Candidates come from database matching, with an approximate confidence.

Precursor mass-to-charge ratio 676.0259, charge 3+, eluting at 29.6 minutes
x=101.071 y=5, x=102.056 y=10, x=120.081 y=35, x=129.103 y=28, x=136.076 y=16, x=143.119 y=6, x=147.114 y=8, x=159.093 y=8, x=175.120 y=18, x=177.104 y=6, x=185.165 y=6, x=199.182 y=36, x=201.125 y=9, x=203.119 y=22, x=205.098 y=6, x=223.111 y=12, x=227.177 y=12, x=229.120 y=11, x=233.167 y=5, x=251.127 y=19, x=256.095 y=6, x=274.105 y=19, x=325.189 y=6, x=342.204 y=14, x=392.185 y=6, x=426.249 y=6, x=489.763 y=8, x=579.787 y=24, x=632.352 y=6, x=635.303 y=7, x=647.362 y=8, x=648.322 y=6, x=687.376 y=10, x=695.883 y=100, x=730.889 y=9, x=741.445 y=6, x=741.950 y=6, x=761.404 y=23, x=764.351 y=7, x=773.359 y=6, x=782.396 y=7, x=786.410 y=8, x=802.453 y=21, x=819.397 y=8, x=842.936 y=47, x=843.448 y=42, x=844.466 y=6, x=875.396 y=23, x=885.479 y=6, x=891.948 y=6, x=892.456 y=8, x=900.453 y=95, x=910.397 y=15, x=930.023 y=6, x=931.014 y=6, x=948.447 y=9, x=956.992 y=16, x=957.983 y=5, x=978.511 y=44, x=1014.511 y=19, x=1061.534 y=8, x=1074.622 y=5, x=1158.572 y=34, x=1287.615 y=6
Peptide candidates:
  LLDYMPQVAEEAVHVRR - 90%
Elemental formula: C89H144N26O26S
Monoisotopic mass: 2025.0466 Da
Mass error: +4.6 ppm
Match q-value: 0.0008
From protein: CRISPR-associated protein TM1802 (Cas_TM1802) (SAMN02745219_03415, A0A1M6MEN3)
Position in protein: 440-456
Order not shown by the fragments: Q7-R16
Fragment assignments: 175.120 = y1; 647.362 = y11++; 695.883 = y12++; 761.404 = y13++; 842.936 = y14++; 900.453 = y15++; 956.992 = y16++; 227.177 = b2; 342.204 = b3; 978.511 = y8-NH3; 489.763 = y8-NH3++; 687.376 = y12-NH3++; 199.182 = a2; 201.125 = internal-LD-CO; 229.120 = internal-LD; 325.189 = internal-PQV; 392.185 = internal-LDY; 101.071 = imm. Q; 102.056 = imm. E; 136.076 = imm. Y

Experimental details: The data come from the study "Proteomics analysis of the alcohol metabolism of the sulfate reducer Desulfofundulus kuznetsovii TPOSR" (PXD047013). The sample was sourced from Desulfofundulus sp. TPOSR. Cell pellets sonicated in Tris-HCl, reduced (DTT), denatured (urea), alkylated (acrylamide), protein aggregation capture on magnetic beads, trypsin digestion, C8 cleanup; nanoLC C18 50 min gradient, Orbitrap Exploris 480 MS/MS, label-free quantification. Sample details: strain: TPOSR (DSM 110707); genome: GCF_011393055.1; material: cells; treatment: lactate (20 mM) as electron donor; time: mid-exponential phase. The proteins were cleaved with trypsin. Instrument: Orbitrap Exploris 480; fragmentation: HCD.